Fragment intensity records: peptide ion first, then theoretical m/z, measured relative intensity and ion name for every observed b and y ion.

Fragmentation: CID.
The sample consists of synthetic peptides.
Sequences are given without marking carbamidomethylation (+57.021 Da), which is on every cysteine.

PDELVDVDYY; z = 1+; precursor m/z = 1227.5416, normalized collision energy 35
[
> m=455.214 h=21.00 = b4
> m=554.282 h=23.00 = b5
> m=669.309 h=48.00 = b6
> m=674.267 h=1.00 = y5
> m=768.377 h=40.99 = b7
> m=883.404 h=77.98 = b8
> m=886.419 h=7.00 = y7
> m=1046.468 h=100.00 = b9
]

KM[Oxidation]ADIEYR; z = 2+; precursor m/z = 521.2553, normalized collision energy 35
[
> m=175.119 h=2.00 = y1
> m=276.138 h=4.00 = b2
> m=338.182 h=100.00 = y2
> m=457.208 h=8.00 = y7^2
> m=462.202 h=17.00 = b4
> m=467.225 h=8.00 = y3
> m=575.286 h=3.00 = b5
> m=580.309 h=31.01 = y4
> m=695.336 h=9.00 = y5
> m=704.328 h=45.00 = b6
> m=766.373 h=39.99 = y6
> m=867.392 h=2.00 = b7
> m=913.408 h=58.98 = y7
]

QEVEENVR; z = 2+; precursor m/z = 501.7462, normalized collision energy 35
[
> m=175.119 h=15.00 = y1
> m=258.108 h=15.00 = b2
> m=259.140 h=11.00 = y4^2
> m=274.187 h=25.00 = y2
> m=323.661 h=7.00 = y5^2
> m=357.177 h=11.00 = b3
> m=373.196 h=62.99 = y6^2
> m=388.230 h=70.02 = y3
> m=437.717 h=1.00 = y7^2
> m=486.219 h=3.00 = b4
> m=517.273 h=93.99 = y4
> m=615.262 h=2.00 = b5
> m=646.315 h=100.00 = y5
> m=729.305 h=1.00 = b6
> m=745.384 h=42.99 = y6
> m=828.373 h=2.00 = b7
> m=874.427 h=3.00 = y7
]